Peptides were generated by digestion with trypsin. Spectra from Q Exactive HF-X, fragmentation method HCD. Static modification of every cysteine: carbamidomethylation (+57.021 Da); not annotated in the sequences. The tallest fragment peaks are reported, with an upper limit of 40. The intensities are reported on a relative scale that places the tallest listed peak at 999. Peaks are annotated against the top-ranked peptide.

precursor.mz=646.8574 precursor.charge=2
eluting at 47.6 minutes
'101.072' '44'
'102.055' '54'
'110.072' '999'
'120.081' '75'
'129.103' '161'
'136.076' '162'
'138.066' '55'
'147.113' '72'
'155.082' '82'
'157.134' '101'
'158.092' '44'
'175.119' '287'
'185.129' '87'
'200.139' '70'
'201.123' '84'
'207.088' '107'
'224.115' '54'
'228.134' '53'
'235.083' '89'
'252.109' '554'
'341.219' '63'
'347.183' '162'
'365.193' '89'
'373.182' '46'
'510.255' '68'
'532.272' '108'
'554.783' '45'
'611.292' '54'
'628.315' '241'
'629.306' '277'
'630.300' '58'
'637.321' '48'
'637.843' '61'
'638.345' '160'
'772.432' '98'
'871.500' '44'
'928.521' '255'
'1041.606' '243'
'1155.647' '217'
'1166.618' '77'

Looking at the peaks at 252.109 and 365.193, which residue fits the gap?
The distance between the peaks is 113.084, which fits the residue mass of leucine or isoleucine (L/I), 113.084.

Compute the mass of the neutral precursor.
The m/z less the proton mass (1.00728), all multiplied by 2, is 1291.700 Da.

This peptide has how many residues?
It contains 11 residues.

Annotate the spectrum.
{"175.119": "y1 +R", "772.432": "y6", "871.500": "y7 +V", "928.521": "y8 +G", "1041.606": "y9 +L", "1155.647": "y10 +N", "252.109": "b2 +HN", "365.193": "b3 +L", "158.092": "y1-NH3", "235.083": "b2-NH3", "347.183": "b3-H2O", "224.115": "a2", "638.345": "p-NH3++", "200.139": "internal-NL-CO", "228.134": "internal-NL", "101.072": "immonium Q", "102.055": "immonium E", "110.072": "immonium H"}

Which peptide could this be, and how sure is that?
HNLGVNLEQLR
Confidence in the match: 0.99

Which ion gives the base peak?
The identity of the m/z 110.072 peak is immonium H: the immonium ion of histidine.

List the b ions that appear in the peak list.
b2 and b3.

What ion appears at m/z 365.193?
For m/z 365.193, the assignment is b3: the first 3 residues (HNL), charge 1+.